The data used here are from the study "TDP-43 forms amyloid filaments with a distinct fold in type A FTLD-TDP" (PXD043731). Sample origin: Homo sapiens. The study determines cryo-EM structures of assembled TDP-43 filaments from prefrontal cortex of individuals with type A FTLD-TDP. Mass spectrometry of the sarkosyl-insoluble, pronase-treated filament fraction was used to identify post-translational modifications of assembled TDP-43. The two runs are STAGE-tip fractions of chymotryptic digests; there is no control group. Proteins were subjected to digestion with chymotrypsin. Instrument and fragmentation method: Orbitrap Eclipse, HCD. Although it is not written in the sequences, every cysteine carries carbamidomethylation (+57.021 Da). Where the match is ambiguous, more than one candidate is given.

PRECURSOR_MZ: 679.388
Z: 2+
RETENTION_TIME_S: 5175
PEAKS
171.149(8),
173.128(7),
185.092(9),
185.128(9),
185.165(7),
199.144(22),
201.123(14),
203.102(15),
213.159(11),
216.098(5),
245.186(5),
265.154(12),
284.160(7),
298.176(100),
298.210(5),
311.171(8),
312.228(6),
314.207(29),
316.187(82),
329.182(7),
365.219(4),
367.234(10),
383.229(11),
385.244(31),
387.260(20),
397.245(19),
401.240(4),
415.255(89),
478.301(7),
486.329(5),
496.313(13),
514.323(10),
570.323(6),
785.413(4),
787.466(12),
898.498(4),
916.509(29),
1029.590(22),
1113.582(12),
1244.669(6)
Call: LSQIESDRLALL (confident)
Calculated mass: 1356.7613 Da
Intensity explained: 19%
Bonds covered: 5 of 11
Observed mass: 1356.761 Da
Order taken from the database: L1-S2, S6-A10
Assigned peaks:
  916.509 y8
  1029.590 y9
  201.123 b2
  787.466 y7
  1113.582 b10
  311.171 b3-H2O
  173.128 a2
  329.182 b3
  570.323 y10-H2O^2
  245.186 y2
  298.210 y3-H2O
  898.498 y8-H2O